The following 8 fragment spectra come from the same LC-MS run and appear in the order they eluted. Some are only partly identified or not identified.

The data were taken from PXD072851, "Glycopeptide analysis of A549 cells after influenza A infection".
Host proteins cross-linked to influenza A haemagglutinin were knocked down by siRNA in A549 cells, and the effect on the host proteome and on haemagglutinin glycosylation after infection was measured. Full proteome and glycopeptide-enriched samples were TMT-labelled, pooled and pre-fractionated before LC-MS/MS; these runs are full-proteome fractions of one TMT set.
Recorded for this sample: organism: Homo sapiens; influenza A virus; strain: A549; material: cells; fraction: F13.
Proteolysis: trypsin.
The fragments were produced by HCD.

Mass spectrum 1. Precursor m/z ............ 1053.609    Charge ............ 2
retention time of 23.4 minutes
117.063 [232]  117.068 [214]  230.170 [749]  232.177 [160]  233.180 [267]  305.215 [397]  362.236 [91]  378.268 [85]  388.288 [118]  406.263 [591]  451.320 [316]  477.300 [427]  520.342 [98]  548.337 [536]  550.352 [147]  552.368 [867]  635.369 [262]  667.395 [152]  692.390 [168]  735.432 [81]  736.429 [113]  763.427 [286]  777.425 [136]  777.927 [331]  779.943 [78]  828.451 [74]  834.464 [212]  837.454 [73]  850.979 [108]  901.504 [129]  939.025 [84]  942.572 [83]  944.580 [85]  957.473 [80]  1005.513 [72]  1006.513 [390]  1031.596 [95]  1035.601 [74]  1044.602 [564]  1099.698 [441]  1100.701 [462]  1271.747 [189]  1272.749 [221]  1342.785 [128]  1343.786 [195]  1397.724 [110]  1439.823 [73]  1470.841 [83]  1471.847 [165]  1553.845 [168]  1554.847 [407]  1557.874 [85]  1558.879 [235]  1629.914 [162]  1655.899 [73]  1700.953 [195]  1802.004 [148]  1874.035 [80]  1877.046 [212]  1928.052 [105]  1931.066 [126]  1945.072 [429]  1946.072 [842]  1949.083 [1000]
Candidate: (+304.21)-TAASGAAGDK(+304.21)DTK(+304.21) isolated at M+1 99%
Modified residues: a TMTpro tag on the N-terminus, a TMTpro tag on K10 and a TMTpro tag on K13 | Molecular formula: C71[13C]21H156N18[15N]6O30 | Species: Homo sapiens | Precursor neutral mass: 2105.203 Da (M+1 peak) | Stretches of unproven order: G8-D9
Annotation: 305.22 is intact tag; 378.27 is a1+; 406.26 is b1+; 451.32 is y1+; 477.30 is b2+; 520.34 is a3+; 548.34 is b3+; 552.37 is y2+; 635.37 is b4+; 667.40 is y3+; 692.39 is b5+; 735.43 is a6+; 736.43 is a6+ iso1; 763.43 is b6+; 777.43 is b11++; 777.93 is b11++ iso1; 834.46 is b7+; 1006.51 is b9+; 1044.60 is precursor-NH3++; 1099.70 is y4+; 1100.70 is y4+ iso1; 1271.75 is y6+; 1272.75 is y6+ iso1; 1342.79 is y7+; 1343.79 is y7+ iso1; 1470.84 is y9+; 1471.85 is y9+ iso1; 1553.85 is b11+; 1554.85 is b11+ iso1; 1557.87 is y10+; 1558.88 is y10+ iso1

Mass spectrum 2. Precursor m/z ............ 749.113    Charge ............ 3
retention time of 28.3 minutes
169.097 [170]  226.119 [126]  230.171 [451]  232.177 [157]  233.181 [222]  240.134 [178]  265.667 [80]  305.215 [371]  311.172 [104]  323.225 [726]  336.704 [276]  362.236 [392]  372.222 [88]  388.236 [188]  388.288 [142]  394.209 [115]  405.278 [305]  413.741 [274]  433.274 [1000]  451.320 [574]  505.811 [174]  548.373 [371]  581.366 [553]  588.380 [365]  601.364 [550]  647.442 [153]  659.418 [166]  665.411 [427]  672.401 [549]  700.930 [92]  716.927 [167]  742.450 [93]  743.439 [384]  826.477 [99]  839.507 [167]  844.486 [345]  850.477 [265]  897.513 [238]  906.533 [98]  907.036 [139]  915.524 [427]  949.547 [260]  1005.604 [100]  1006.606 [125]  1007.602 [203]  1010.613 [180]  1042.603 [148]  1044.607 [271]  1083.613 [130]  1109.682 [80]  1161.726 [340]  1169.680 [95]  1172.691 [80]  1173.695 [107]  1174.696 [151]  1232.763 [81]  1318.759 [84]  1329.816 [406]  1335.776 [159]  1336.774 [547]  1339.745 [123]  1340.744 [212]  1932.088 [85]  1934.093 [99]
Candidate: (+304.21)-EEPALGPAK(+304.21)AARQAAR isolated at M+1 30%
Precursor neutral mass: 2244.317 Da (M+1 peak)
Annotation: 336.70 is y6++; 372.22 is y7++; 588.38 is y8++; 601.36 is y5+; 672.40 is y6+; 700.93 is y11++; 742.45 is b9-H2O++; 743.44 is y7+; 826.48 is b5-H2O+; 844.49 is b5+

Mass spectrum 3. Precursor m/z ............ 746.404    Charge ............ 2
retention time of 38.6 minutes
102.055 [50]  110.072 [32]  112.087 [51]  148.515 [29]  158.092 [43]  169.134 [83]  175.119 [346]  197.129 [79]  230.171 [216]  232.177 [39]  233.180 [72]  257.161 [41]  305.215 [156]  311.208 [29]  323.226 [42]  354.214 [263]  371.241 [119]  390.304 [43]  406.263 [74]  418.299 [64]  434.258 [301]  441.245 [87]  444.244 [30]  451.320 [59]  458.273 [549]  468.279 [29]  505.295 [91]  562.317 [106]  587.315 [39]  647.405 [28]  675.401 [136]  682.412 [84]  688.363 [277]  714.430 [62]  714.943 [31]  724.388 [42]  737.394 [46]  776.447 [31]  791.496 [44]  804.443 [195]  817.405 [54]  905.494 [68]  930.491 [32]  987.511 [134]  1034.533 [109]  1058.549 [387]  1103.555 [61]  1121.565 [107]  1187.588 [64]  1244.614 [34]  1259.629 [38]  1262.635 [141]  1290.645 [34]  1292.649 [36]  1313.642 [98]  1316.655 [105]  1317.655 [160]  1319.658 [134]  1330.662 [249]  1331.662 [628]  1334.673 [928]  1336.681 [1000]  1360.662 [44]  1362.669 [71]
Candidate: (+304.21)-EAGLETESPVR 99%
Modified residues: a TMTpro tag on the N-terminus | Molecular formula: C57[13C]7H107N15[15N]2O23 | Species: Homo sapiens | Precursor neutral mass: 1490.793 Da | Stretches of unproven order: P9-V10
Annotation: 102.06 is immonium E; 112.09 is immonium R-NH3; 158.09 is y1-NH3+; 169.13 is int(PV-CO); 175.12 is y1+; 197.13 is int(PV); 257.16 is y2-NH3+; 305.22 is intact tag; 354.21 is y3-NH3+; 371.24 is y3+; 406.26 is a1+; 434.26 is b1+; 441.25 is y4-NH3+; 458.27 is y4+; 505.30 is b2+; 562.32 is b3+; 587.32 is y5+; 647.41 is a4+; 675.40 is b4+; 688.36 is y6+; 737.39 is precursor-H2O++; 776.45 is a5+; 804.44 is b5+; 817.41 is y7+; 905.49 is b6+; 930.49 is y8+; 987.51 is y9+; 1034.53 is b7+; 1058.55 is y10+; 1103.56 is b8-H2O+; 1121.57 is b8+

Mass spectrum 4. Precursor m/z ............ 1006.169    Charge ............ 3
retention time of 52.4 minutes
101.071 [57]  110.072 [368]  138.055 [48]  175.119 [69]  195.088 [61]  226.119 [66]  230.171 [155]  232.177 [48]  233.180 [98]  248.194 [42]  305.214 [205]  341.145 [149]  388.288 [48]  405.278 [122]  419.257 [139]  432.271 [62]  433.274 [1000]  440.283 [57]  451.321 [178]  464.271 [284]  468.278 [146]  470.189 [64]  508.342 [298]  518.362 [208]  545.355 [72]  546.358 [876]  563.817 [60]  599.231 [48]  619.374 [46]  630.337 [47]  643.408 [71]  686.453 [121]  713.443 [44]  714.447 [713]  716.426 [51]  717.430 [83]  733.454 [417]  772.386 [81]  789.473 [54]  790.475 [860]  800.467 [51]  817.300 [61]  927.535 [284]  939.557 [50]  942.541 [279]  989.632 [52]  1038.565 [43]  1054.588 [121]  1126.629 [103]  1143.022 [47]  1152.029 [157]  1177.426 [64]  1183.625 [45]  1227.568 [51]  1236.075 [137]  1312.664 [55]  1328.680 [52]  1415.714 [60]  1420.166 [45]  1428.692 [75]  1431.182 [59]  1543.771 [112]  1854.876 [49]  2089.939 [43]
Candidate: (+304.21)-QLPAPQDEEW(+31.99)ASSDAQHGPQGK(+304.21) 85%
Modified residues: a TMTpro tag on the N-terminus, dioxidation on W10 and a TMTpro tag on K22 | Molecular formula: C117[13C]14H200N32[15N]4O45 | Species: Homo sapiens | Precursor neutral mass: 3015.485 Da | Stretches of unproven order: P5-Q6, W10-A11, S13-D14, A15-Q16, P19-Q20
Annotation: 101.07 is immonium Q; 110.07 is immonium H; 195.09 is int(HG); 226.12 is int(PQ); 305.21 is intact tag; 341.15 is int(PQD); 405.28 is a1+; 433.27 is b1+; 451.32 is y1+; 464.27 is y6++; 470.19 is int(PQDE); 508.34 is y2+; 518.36 is a2+; 546.36 is b2+; 563.82 is y8++; 599.23 is int(PQDEE); 619.37 is y3-NH3+; 643.41 is b3+; 686.45 is a4+; 714.45 is b4+; 716.43 is y4-NH3+; 733.45 is y4+; 790.48 is y5+; 817.30 is int(PQDEEW(+31.99)); 927.54 is y6+; 939.56 is b6+; 1038.57 is y7-NH3+; 1054.59 is b7+; 1126.63 is y8+; 1143.02 is y18-H2O++; 1152.03 is y18++; 1183.63 is b8+; 1227.57 is y20-NH3++; 1236.08 is y20++; 1312.66 is b9+; 1328.68 is y10+; 1415.71 is y11+

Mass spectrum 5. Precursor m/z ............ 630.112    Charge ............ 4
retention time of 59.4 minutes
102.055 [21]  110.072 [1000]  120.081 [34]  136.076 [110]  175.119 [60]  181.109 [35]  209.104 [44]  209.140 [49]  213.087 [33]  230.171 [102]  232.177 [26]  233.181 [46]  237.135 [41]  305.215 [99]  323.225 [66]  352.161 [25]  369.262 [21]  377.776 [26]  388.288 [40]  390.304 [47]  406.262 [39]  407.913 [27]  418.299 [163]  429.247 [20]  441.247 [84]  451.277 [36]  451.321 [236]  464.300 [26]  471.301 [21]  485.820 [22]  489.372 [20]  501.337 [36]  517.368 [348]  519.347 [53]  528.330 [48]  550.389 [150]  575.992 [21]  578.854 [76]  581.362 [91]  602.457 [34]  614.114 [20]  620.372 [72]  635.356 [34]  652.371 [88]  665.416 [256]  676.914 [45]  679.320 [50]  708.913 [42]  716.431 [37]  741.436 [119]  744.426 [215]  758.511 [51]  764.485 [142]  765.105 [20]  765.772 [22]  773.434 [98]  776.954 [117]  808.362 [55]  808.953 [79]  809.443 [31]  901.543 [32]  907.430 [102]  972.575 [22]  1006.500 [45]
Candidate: (+304.21)-K(+304.21)W(+3.99)QTM(+15.99)IEAHVDVK(+304.21) 90%
Modified residues: a TMTpro tag on the N-terminus, a TMTpro tag on K1, oxidation to kynurenine on W2, oxidation on M5 and a TMTpro tag on K13 | Molecular formula: C94[13C]21H188N22[15N]6O31S | Species: Homo sapiens | Precursor neutral mass: 2516.419 Da | Stretches of unproven order: none
Annotation: 102.06 is immonium E; 110.07 is immonium H; 181.11 is int(AH-CO); 209.10 is int(AH); 209.14 is int(HV-CO); 237.14 is int(HV); 305.22 is intact tag; 352.16 is int(HVD); 369.26 is b1++; 451.28 is y5++; 451.32 is y1+; 464.30 is b2++; 528.33 is b3++; 550.39 is y2+; 578.85 is b4++; 614.11 is precursor-CH4SO++++; 652.37 is b5++; 665.42 is y3+; 708.91 is b6++; 764.49 is y4+; 773.43 is b7++; 808.95 is b8++; 901.54 is y5+; 972.58 is y6+

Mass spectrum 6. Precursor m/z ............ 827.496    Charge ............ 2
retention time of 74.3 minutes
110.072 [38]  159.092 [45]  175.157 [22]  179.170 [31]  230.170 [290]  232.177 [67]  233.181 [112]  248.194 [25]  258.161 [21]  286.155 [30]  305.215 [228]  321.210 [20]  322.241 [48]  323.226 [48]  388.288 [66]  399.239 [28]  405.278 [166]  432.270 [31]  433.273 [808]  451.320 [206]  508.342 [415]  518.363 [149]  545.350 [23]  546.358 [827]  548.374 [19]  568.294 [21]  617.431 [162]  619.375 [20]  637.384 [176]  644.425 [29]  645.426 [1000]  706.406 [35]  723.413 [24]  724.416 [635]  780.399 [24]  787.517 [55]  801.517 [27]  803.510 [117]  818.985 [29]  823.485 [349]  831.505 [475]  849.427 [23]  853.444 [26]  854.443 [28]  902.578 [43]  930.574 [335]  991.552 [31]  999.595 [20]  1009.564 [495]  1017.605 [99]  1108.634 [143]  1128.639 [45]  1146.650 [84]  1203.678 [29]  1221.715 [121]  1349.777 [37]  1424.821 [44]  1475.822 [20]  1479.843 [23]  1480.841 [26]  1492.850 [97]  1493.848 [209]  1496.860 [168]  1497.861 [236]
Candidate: (+304.21)-QLVWVSEGK(+304.21) 99%
Modified residues: a TMTpro tag on the N-terminus and a TMTpro tag on K9 | Molecular formula: C64[13C]14H126N14[15N]4O20 | Species: Homo sapiens | Precursor neutral mass: 1652.977 Da | Stretches of unproven order: none
Annotation: 159.09 is immonium W; 258.16 is int(VW-CO); 286.16 is int(VW); 305.22 is intact tag; 399.24 is int(LVW); 405.28 is a1+; 433.27 is b1+; 451.32 is y1+; 508.34 is y2+; 518.36 is a2+; 546.36 is b2+; 617.43 is a3+; 619.38 is y3-H2O+; 637.38 is y3+; 645.43 is b3+; 706.41 is y4-H2O+; 724.42 is y4+; 803.51 is a4+; 818.99 is precursor-NH3++; 823.49 is y5+; 831.51 is b4+; 902.58 is a5+; 930.57 is b5+; 991.55 is y6-H2O+; 999.60 is b6-H2O+; 1009.56 is y6+; 1017.61 is b6+; 1108.63 is y7+; 1128.64 is b7-H2O+; 1146.65 is b7+; 1203.68 is b8+; 1221.72 is y8+

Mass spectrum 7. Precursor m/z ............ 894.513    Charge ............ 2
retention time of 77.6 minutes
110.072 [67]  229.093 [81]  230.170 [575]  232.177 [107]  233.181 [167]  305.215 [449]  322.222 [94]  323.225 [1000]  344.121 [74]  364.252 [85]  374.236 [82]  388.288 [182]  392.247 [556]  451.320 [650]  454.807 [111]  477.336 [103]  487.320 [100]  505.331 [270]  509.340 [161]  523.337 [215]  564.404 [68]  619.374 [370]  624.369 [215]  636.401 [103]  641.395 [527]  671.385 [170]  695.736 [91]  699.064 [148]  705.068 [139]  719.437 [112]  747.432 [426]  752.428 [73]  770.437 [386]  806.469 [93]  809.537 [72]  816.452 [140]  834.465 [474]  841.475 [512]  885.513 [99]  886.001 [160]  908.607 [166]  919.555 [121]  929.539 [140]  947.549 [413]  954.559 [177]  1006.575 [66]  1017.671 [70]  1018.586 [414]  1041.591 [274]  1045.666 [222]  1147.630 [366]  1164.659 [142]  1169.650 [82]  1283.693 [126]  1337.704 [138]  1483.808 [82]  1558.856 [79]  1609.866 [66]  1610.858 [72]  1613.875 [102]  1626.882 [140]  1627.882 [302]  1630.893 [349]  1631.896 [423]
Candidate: (+304.21)-SLNQSLAEW(+3.99)K(+304.21) 90%
Modified residues: a TMTpro tag on the N-terminus, oxidation to kynurenine on W9 and a TMTpro tag on K10 | Molecular formula: C67[13C]14H132N16[15N]4O24 | Species: Homo sapiens | Precursor neutral mass: 1787.011 Da | Stretches of unproven order: none
Annotation: 305.22 is intact tag; 364.25 is a1+; 392.25 is b1+; 451.32 is y1+; 477.34 is a2+; 487.32 is b2-H2O+; 505.33 is b2+; 619.37 is b3+; 624.37 is y2-NH3+; 641.40 is y2+; 719.44 is a4+; 747.43 is b4+; 752.43 is y3-H2O+; 770.44 is y3+; 806.47 is a5+; 816.45 is b5-H2O+; 834.47 is b5+; 841.48 is y4+; 885.51 is precursor-H2O++; 886.00 is precursor-NH3++; 919.56 is a6+; 929.54 is b6-H2O+; 947.55 is b6+; 954.56 is y5+; 1018.59 is b7+; 1041.59 is y6+; 1147.63 is b8+; 1169.65 is y7+; 1283.69 is y8+; 1337.70 is b9+

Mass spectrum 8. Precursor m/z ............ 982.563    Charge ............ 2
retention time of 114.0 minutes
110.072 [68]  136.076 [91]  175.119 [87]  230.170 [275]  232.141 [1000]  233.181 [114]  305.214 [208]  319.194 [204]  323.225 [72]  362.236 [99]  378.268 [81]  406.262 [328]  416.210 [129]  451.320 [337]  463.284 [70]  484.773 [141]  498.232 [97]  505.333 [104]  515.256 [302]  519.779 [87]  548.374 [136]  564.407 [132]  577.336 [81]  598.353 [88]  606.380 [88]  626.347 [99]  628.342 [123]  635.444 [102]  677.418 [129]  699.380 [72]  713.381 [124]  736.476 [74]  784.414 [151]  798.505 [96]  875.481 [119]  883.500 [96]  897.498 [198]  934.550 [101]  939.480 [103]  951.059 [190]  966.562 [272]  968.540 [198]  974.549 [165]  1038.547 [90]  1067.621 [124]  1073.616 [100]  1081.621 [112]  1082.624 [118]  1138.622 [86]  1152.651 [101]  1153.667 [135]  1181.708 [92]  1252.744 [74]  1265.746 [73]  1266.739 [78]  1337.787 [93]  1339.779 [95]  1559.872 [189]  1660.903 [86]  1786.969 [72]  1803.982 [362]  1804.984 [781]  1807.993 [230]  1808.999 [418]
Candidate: (+304.21)-TGYSALALALALPADGR 99%
Modified residues: a TMTpro tag on the N-terminus | Molecular formula: C82[13C]7H147N21[15N]2O26 | Species: Homo sapiens | Precursor neutral mass: 1963.111 Da | Stretches of unproven order: P13-D15
Annotation: 136.08 is immonium Y; 175.12 is y1+; 232.14 is y2+; 305.21 is intact tag; 378.27 is a1+; 406.26 is b1+; 463.28 is b2+; 498.23 is y5-NH3+; 515.26 is y5+; 598.35 is a3+; 626.35 is b3+; 628.34 is y6+; 699.38 is y7+; 713.38 is b4+; 784.41 is b5+; 883.50 is y9+; 897.50 is b6+; 968.54 is b7+; 1067.62 is y11+; 1081.62 is b8+; 1082.62 is b8+ iso1; 1152.65 is b9+; 1265.75 is b10+; 1266.74 is b10+ iso1